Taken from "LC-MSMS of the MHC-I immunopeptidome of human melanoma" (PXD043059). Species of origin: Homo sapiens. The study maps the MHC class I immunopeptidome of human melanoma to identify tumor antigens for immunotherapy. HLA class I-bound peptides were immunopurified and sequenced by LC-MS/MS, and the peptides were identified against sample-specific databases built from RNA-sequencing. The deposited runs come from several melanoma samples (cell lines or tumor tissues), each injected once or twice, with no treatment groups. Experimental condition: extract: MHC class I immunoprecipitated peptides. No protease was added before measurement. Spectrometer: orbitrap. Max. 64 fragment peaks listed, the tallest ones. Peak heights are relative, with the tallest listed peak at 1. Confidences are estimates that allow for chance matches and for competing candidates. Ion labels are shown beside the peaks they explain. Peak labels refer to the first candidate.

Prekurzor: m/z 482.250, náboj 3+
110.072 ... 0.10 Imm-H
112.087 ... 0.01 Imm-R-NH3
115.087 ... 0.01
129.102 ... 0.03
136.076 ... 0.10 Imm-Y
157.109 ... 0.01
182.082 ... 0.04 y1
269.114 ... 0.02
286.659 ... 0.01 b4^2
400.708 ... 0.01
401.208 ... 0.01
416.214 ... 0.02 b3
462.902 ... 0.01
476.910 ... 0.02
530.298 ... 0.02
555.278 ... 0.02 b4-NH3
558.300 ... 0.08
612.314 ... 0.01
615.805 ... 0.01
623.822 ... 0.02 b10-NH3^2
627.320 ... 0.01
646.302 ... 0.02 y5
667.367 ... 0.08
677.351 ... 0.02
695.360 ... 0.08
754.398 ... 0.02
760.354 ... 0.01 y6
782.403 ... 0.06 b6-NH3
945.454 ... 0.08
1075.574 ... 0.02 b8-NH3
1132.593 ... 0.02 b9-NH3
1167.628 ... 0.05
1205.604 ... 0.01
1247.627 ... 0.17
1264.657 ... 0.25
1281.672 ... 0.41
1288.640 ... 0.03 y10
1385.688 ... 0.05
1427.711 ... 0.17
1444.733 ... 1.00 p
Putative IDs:
  RQMRINHRGNY [99%]
Modifications: none | Theoretical neutral mass: 1443.7266 Da | Backbone bonds with an ion: 6 of 10 | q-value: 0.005 | Source protein: Protein phosphatase 1B (PPM1B, O75688) | Residues: 397-407 | Observed mass: 1443.728 Da | Residues whose order the peaks leave open: Q2-M3, H7-N10